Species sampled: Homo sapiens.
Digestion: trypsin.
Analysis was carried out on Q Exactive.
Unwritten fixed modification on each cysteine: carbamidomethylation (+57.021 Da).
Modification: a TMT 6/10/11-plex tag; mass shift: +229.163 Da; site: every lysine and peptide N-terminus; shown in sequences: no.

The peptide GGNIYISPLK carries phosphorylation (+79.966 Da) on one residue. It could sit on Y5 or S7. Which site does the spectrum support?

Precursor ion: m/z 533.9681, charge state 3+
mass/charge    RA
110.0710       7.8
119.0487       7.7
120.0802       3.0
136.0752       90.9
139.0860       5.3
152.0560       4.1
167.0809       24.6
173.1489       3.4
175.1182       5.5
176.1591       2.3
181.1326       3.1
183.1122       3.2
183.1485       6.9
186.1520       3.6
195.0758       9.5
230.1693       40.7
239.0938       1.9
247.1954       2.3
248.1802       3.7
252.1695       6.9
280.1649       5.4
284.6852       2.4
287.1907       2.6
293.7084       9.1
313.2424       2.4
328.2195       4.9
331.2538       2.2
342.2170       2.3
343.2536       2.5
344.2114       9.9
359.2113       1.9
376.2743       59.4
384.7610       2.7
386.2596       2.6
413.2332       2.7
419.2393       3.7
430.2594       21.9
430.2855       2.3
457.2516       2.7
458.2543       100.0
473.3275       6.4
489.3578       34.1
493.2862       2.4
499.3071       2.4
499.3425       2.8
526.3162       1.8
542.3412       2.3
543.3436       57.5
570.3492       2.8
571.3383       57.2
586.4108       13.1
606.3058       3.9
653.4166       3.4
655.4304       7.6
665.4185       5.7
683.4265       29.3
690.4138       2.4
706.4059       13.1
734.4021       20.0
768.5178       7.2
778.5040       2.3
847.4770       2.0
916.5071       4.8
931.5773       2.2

The peptide is GGNIYIS[Phospho]PLK; the site is S7. b(5) at 734.4021 and b(6) at 847.4770 can be matched with the modification on S7, but not with it on Y5.

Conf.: high, 99%
Peak assignments:
458.25 → b(3)
136.08 → Imm-Y
376.27 → y(1)
543.34 → a(4)
571.34 → b(4)
230.17 → whole tag
489.36 → y(2)
430.26 → a(3)
734.40 → b(5)
586.41 → y(3)
706.41 → a(5)
344.21 → b(2)
293.71 → y(3)²⁺
655.43 → y(4)-H3PO4
768.52 → y(5)-H3PO4
328.22 → y(4)-H3PO4²⁺
916.51 → b(7)-H3PO4
384.76 → y(5)-H3PO4²⁺
287.19 → b(1)
931.58 → y(6)-H3PO4
847.48 → b(6)